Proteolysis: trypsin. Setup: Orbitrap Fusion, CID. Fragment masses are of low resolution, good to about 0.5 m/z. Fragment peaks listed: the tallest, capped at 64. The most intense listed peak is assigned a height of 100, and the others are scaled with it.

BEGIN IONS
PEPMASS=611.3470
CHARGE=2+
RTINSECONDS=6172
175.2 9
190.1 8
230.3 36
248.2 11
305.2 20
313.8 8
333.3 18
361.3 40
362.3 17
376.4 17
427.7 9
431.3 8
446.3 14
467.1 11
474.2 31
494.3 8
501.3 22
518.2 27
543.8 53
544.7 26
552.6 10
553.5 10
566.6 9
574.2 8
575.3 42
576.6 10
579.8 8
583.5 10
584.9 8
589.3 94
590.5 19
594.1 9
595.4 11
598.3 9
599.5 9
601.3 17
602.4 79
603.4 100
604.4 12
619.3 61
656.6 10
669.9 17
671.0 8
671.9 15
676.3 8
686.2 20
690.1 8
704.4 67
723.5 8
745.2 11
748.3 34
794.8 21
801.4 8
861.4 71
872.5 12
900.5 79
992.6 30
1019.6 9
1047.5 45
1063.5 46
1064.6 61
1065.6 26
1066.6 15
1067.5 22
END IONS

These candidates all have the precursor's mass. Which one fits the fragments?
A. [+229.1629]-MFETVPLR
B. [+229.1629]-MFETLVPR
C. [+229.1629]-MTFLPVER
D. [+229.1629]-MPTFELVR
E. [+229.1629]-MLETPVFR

Candidate E. Count the b and y ions that match: 6 for A, 6 for B, 5 for C, 5 for D and 13 for E.

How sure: 0.99
Labelled peaks: b(3) (603.4), parent-H2O^2 (602.4), b(6) (900.5), y(7) (861.4), b(4) (704.4), y(5) (619.3), b(7) (1047.5), a(3) (575.3), b(1) (361.3), y(6) (748.3), b(2) (474.2), y(4) (518.2), y(4)-NH3 (501.3), y(2)-NH3 (305.2), a(1) (333.3), y(5)-H2O (601.3), a(2) (446.3), b(3) M+1 (604.4), a(6) (872.5), a(7) (1019.6), y(1) (175.2), b(5) (801.4), y(7)^2 (431.3), a(4) (676.3)